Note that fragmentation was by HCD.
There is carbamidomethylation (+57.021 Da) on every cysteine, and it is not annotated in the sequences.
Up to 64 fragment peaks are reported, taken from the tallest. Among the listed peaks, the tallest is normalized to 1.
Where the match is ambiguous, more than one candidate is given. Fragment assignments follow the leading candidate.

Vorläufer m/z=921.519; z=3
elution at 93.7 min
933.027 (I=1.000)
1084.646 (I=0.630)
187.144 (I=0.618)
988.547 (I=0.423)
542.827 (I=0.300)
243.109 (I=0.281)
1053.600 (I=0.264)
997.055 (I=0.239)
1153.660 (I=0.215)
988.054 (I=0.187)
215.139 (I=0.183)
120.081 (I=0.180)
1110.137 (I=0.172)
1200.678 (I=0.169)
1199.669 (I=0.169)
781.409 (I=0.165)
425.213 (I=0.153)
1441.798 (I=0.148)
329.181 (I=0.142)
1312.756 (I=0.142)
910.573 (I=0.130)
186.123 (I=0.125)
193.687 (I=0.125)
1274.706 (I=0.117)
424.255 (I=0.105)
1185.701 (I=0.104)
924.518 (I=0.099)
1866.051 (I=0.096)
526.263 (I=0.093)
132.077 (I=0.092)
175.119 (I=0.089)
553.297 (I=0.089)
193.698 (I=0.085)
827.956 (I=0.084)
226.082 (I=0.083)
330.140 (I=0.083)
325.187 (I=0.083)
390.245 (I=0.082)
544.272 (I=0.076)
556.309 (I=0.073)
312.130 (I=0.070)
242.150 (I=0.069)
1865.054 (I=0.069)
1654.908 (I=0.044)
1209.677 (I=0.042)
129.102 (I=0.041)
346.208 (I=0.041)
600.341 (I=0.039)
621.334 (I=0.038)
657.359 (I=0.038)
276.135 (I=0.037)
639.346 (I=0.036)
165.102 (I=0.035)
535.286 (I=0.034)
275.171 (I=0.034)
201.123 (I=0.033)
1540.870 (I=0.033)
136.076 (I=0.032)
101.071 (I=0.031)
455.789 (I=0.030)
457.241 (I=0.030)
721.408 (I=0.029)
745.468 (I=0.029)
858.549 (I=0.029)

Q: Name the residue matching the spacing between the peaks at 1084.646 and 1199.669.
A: Difference 115.023, in line with aspartate (D) (residue mass 115.027).

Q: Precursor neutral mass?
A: 2761.535 Da, which is the difference m/z − 1.00728 multiplied by 3.

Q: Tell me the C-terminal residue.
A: Arginine [R].

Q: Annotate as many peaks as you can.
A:
y1 +R 175.119
y3 +KS 390.245
y6 +QKV 745.468
y7 +I 858.549
y9 +PE 1084.646
y9++ 542.827
y10 +D 1199.669
y10++ 600.341
y11 +I 1312.756
y12 +E 1441.798
y12++ 721.408
y13 +V 1540.870
y14 +N 1654.908
y14++ 827.956
y16 +PL 1865.054
y16++ 933.027
y17++ +Q 997.055
y18++ +L 1053.600
y19++ +L 1110.137
y20++ +S 1153.660
y22++ +NQ 1274.706
b2 +TI 215.139
b3 +N 329.181
b4 +Q 457.241
b5 +S 544.272
b6 +L 657.359
y16-NH3++ 924.518
y17-H2O++ 988.054
y17-NH3++ 988.547
b5-H2O 526.263
b6-H2O 639.346
a2 187.144
internal SL 201.123
internal LQ 242.150
internal NQ 243.109
internal NQS-H2O 312.130
internal PLN 325.187
internal NQS 330.140
internal PLNV 424.255
internal PLNVE 553.297
Imm-Q 101.071
y10 M+1 1200.678
y16 M+1 1866.051

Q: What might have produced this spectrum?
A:
1. TINQSLLQPLNVEIDPEIQKVKSR: very strong

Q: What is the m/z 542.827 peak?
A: What appears at m/z 542.827 is y9++, namely the last 9 residues (PEIQKVKSR), charge 2+.

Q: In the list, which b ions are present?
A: b2, b3, b4, b5 and b6.